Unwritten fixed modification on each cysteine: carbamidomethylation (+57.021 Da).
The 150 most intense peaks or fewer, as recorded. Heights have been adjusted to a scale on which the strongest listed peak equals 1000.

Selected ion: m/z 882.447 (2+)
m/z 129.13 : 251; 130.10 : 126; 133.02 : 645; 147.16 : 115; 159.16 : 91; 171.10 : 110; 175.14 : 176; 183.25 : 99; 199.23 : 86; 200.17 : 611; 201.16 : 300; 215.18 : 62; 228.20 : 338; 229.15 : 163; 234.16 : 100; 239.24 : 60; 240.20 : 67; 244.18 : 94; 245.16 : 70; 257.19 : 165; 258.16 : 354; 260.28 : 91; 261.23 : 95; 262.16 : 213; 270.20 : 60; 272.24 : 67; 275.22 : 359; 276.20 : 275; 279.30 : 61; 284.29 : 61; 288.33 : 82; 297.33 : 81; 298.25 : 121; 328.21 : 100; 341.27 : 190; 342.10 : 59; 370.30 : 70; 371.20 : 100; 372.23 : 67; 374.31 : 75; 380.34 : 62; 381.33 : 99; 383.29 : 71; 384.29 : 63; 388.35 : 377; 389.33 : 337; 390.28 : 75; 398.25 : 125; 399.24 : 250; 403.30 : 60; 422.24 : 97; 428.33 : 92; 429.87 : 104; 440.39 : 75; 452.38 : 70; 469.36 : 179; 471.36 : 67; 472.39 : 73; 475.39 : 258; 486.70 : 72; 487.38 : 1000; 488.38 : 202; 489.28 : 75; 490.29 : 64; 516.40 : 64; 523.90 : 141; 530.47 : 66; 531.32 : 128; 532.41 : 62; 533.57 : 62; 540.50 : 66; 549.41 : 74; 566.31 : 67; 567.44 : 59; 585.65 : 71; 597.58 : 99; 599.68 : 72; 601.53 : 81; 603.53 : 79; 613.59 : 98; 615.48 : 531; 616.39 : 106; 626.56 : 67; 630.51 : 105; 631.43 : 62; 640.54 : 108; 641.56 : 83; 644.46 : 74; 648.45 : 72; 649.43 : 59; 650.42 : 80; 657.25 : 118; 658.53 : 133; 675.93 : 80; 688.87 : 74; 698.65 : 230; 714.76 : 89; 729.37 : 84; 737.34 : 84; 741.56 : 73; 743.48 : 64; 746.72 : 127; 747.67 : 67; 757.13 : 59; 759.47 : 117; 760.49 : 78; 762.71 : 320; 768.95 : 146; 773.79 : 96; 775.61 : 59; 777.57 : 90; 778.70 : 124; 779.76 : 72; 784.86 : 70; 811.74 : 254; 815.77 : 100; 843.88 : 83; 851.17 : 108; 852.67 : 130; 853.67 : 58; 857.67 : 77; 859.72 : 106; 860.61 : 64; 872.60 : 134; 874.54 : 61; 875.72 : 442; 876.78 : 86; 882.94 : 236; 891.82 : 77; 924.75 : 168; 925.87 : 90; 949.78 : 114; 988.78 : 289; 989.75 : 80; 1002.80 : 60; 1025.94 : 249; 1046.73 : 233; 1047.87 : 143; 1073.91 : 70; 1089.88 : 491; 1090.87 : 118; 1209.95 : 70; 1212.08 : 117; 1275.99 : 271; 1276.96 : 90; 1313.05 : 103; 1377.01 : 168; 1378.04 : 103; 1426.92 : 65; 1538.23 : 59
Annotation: y1+ at 147.16 | y2+ at 275.22 | y4+ at 487.38 | y5+ at 615.48 | y6+ at 762.71 | y7+ at 875.72 | y8+ at 988.78 | y9+ at 1089.88 | y10+ at 1275.99 | y11+ at 1377.01 | b2+ at 228.20 | b3+ at 388.35 | b8+ at 1002.80 | y4-H2O+ at 469.36 | y5-H2O+ at 597.58 | y7-H2O+ at 857.67 | b3-H2O+ at 370.30 | b3-NH3+ at 371.20 | b4-H2O+ at 471.36 | b4-NH3+ at 472.39 | b5-NH3+ at 658.53 | b6-NH3+ at 759.47 | b7-NH3+ at 872.60 | a2+ at 200.17 | immonium W at 159.16 | y4+ iso1 at 488.38 | y5+ iso1 at 616.39 | y7+ iso1 at 876.78 | y8+ iso1 at 989.75 | y9+ iso1 at 1090.87 | y10+ iso1 at 1276.96 | y11+ iso1 at 1378.04
Best match: NLCTWTILM(ox)KPDQK
Confidence in the match: 0.99
Runners-up: none in contention
Modifications: oxidation on M9
Formula: C77H126N20O23S2
Bond coverage: 11 of 13
Order taken from the database: N1-L2, P11-D12

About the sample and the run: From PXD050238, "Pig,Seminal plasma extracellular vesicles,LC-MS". The origin of the sample is Sus scrofa domesticus. Recorded for this sample: strain: Yorkshire; material: seminal plasma extracellular vesicles; extract: ultracentrifugation-isolated vesicles, urea lysis, FASP trypsin digest. Enzyme used for proteolysis: trypsin. Acquisition details: instrument Orbitrap Fusion, fragmentation HCD. Fragment masses are of low resolution, good to about 0.5 m/z.